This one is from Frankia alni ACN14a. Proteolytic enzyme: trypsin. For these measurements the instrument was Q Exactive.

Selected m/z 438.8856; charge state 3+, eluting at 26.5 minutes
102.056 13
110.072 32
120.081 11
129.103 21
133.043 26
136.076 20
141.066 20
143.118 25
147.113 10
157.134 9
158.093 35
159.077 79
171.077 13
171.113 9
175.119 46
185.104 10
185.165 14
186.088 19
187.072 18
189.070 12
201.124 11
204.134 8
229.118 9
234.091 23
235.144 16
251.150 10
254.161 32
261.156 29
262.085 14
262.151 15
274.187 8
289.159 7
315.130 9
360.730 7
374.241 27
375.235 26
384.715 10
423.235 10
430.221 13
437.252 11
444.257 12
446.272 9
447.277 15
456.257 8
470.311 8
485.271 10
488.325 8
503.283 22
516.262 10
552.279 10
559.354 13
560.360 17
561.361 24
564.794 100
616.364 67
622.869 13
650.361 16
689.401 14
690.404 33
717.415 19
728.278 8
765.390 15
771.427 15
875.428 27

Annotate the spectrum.
175.119 is y1 +R, 423.235 is y3 +TF, 552.279 is y4 +E, 875.428 is y7 +PPE, 564.794 is y9^2+ +PR, 187.072 is b2 +DA, 158.093 is y1-NH3, 159.077 is a2, 102.056 is imm(E), 120.081 is imm(F)

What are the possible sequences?
DAPRPPEETFR
Confidence in the match: 0.99

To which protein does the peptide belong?
Fe4-S4 ferredoxin (FRAAL3348, Q0RKG6), residues 472 to 482.

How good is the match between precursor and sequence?
Using the theoretical m/z of 438.8861, one obtains an error of -1.1 ppm.

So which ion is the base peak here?
m/z 564.794, ion y9^2+, the last 9 residues (PRPPEETFR), charge 2+.

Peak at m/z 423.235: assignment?
For m/z 423.235, the assignment is y3: the last 3 residues (TFR), charge 1+.